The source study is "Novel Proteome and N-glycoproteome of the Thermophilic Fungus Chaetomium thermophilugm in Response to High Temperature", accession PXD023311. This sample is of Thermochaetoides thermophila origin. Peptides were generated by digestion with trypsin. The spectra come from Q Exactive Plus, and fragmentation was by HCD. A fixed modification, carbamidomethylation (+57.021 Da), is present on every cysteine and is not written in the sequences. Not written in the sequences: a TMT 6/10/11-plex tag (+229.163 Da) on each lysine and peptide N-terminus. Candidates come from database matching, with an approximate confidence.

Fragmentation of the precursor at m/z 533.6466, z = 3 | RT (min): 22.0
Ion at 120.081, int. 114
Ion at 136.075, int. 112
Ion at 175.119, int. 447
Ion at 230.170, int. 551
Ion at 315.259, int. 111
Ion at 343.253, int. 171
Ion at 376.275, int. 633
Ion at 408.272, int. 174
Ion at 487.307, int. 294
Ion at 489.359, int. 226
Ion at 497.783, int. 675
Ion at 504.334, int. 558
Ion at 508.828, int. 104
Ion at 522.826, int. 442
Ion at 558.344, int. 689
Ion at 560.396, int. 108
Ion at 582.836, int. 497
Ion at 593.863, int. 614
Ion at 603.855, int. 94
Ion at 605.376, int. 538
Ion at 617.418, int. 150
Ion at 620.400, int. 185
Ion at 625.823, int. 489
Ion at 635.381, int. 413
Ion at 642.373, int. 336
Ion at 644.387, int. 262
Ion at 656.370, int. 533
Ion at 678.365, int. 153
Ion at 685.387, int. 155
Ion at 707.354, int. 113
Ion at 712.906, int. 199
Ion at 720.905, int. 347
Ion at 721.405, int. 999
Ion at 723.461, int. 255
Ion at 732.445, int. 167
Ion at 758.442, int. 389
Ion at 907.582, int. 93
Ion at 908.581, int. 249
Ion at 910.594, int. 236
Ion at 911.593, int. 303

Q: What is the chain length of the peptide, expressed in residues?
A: Residues: 9.

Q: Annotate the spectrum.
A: y1 175.119; y5 605.376; y8^2 603.855; b4^2 497.783; b6^2 582.836; b7^2 656.370; b8^2 712.906; immonium F 120.081; immonium Y 136.075; cleaved tag 230.170

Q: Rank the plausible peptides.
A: YKEDLGFIR
Assignment confidence: 0.99
Competing matches: none in contention

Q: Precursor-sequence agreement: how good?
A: Calculated m/z: 533.6484; error: -3.4 ppm.

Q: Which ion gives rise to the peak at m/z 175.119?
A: m/z 175.119 is due to y1, that is, the last residue (R), charge 1+.

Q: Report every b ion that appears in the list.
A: b4, b6, b7 and b8.